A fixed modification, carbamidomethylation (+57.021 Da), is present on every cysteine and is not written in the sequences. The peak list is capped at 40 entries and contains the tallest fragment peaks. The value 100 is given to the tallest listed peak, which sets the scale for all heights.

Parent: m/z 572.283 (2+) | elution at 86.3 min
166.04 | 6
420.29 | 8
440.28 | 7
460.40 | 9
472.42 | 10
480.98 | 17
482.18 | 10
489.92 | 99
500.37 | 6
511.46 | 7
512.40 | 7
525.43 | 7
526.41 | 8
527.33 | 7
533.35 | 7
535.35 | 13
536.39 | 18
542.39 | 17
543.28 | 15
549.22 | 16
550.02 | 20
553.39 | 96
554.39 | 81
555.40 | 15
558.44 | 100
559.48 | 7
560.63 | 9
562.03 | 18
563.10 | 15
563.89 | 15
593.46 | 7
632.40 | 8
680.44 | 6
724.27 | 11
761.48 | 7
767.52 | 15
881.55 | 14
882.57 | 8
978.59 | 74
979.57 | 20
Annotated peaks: 420.29 = y3, 533.35 = y4, 680.44 = y5, 767.52 = y6, 881.55 = y7, 978.59 = y8, 489.92 = y8^2, 166.04 = b1, 724.27 = b6, 480.98 = y8-H2O^2, 593.46 = b5-H2O, 882.57 = y7 M+1
Possible peptides:
1. [Formyl]-HPNSFICLK: 90%
Theoretical neutral mass: 1142.5543 Da; Backbone bonds with an ion: 6 of 8; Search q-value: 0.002; Precursor neutral mass: 1142.551 Da

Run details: This sample is of Homo sapiens origin. Experimental condition: material: carotid atherosclerotic plaque tissue; clinical group: carotid atherosclerosis; method: SDS-PAGE in-gel tryptic digest, label-free LC-MS/MS; fraction: gel band 14. Proteolysis: trypsin. Fragmentation: CID. MS2 resolution: low (0.5 m/z tolerance).